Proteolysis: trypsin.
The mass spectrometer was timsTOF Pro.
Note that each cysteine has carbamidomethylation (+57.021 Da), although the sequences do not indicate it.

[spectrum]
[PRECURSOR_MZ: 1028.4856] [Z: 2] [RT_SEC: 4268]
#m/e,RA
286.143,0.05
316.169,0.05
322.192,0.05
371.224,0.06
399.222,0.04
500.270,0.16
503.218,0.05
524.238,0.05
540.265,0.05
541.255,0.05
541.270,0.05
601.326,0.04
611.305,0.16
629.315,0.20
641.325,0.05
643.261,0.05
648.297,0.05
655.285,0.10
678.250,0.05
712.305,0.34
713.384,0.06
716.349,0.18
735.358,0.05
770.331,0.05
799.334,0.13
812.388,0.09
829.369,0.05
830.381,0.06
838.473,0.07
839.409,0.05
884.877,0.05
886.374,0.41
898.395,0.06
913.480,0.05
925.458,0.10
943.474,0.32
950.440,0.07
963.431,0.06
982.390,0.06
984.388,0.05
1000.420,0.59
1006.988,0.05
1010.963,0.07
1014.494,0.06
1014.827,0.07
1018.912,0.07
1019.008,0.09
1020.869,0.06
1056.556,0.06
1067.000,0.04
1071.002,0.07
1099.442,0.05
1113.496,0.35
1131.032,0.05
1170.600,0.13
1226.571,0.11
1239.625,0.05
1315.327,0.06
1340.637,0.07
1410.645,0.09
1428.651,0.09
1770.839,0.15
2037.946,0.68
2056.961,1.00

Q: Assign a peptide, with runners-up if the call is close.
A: GVELTESNLINSSGDMSFR
Reliability: 99%

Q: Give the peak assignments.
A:
286.143	b(3)
322.192	y(2)
399.222	b(4)
500.270	b(5)
540.265	y(4)
611.305	b(6)-18
629.315	b(6)
655.285	y(5)
712.305	y(6)
716.349	b(7)
770.331	y(14)-17(2+)
799.334	y(7)
812.388	b(8)-18
829.369	y(15)(2+)
830.381	b(8)
886.374	y(8)
925.458	b(9)-18
943.474	b(9)
950.440	y(17)(2+)
982.390	y(9)-18
1000.420	y(9)
1056.556	b(10)
1113.496	y(10)
1170.600	b(11)
1226.571	y(11)
1239.625	b(12)-18
1340.637	y(12)
1410.645	y(13)-17
1770.839	y(16)

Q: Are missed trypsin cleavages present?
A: No.

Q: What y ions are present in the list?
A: y2, y4, y5, y6, y7, y8, y9, y10, y11, y12, y15, y16 and y17.

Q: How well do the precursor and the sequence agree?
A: The m/z calculates to 1028.4862, so the error is -0.6 ppm.